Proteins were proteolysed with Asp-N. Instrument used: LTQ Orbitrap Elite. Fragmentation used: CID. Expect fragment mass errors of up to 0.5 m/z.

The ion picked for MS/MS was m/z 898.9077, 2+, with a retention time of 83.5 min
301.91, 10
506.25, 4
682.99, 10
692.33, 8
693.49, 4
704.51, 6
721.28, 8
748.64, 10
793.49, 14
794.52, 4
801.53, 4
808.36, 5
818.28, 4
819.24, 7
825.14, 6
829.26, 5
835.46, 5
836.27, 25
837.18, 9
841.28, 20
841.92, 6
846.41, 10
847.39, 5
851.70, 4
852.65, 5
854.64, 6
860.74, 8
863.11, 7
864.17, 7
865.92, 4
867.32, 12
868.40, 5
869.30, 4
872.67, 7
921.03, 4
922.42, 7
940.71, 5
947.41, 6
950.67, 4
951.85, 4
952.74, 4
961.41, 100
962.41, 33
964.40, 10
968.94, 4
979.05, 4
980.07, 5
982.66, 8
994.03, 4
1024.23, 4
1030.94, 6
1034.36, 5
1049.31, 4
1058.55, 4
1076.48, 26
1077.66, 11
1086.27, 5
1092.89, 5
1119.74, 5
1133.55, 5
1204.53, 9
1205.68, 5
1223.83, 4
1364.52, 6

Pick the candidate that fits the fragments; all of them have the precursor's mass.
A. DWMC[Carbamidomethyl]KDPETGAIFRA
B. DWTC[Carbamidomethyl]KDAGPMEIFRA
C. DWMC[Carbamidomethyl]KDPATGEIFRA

Selected: C, DWMC[Carbamidomethyl]KDPATGEIFRA. Count the b and y ions that match: 13 for A, 7 for B and 15 for C.

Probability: 99%
Annotation:
- b2, 301.91
- y4, 506.25
- y12(2+), 682.99
- y6, 692.33
- y6 13C, 693.49
- b5, 721.28
- y13(2+), 748.64
- y7, 793.49
- y7 13C, 794.52
- a6, 808.36
- b6-18, 818.28
- b6-17, 819.24
- b6, 836.27
- b6 13C, 837.18
- y14(2+), 841.28
- y8-18, 846.41
- y9, 961.41
- y9 13C, 962.41
- y10-18, 1058.55
- y10, 1076.48
- y10 13C, 1077.66
- y11, 1204.53
- y11 13C, 1205.68
- y12, 1364.52